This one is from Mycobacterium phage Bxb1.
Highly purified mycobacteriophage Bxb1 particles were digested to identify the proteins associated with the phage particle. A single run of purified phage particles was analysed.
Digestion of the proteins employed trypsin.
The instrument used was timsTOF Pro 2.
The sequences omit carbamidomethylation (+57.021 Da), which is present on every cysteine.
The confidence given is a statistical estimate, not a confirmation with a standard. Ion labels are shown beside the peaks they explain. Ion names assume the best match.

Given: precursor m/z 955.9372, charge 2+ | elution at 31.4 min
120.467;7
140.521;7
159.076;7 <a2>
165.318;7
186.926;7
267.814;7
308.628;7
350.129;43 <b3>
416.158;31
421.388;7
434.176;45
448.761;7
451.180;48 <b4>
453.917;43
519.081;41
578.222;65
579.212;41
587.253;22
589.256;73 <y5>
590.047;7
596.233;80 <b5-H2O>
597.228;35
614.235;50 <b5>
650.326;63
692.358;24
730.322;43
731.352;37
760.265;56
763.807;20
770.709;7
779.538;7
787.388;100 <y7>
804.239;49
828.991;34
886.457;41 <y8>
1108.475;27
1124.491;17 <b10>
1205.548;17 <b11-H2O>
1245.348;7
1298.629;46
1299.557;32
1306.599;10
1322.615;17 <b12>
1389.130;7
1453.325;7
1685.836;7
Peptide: EGYTYPAENVVVDSDPR (0.90)
Monoisotopic mass: 1909.8694 Da; Error: -5.0 ppm; Explained intensity: 36%; Bonds covered: 6 of 16; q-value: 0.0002; Measured neutral mass: 1909.860 Da